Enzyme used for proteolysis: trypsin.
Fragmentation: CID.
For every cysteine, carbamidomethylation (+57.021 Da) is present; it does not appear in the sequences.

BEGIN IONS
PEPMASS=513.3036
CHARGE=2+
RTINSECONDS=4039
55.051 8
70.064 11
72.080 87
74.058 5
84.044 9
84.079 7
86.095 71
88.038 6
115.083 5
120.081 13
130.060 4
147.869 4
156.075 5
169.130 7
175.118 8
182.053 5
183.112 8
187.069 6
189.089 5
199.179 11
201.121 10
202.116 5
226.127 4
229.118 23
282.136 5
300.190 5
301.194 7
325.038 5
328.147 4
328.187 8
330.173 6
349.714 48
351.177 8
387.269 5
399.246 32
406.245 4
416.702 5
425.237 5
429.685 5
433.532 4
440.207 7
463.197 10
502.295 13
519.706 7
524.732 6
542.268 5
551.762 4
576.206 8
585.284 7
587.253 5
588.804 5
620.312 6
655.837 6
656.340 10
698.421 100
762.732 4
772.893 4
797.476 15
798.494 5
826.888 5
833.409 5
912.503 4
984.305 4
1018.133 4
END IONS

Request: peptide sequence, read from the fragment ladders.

The precursor is at m/z 513.3036, its charge is 2+, and its neutral mass is 1024.593 Da.

y series, C-terminal residue first, counted from water plus a proton (19.018):
y1 175.118: +156.100 = R
y3 387.269: +212.151 = tentatively L/I + V, order unknown
y4 502.295: +115.026 = D
y6 698.421: +196.126 = tentatively P + V, order unknown
y7 797.476: +99.055 = V
y8 912.503: +115.027 = D
From: last y ion; to: whole peptide (MH+); difference: 113.10 = L/I

With a proton (1.007) as the starting point, the b ladder from the N-terminus reads:
b2 229.118: +228.111 = tentatively D + L/I, or E + V, or M + P, order unknown
b3 328.187: +99.069 = V
b4 425.237: +97.050 = P

b 425.237 plus y 502.295 differs from the neutral mass plus two protons by 99.08 = V

Partial sequence: LDVPVD<212.151>R. Each L may be isoleucine.

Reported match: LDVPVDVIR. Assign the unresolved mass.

212.151 Da is VI, whose residues add up to 212.152.
Total: 1024.592 Da calculated, 1024.593 Da from the precursor.

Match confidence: 0.99
Peak identities: imm. P (70.064) | imm. V (72.080) | imm. L/I (86.095) | imm. D (88.038) | y1 (175.118) | a2 (201.121) | b2 (229.118) | a3 (300.190) | b3 (328.187) | y6(2+) (349.714) | y3 (387.269) | y7(2+) (399.246) | b4 (425.237) | y4 (502.295) | y6 (698.421) | y7 (797.476) | y8 (912.503)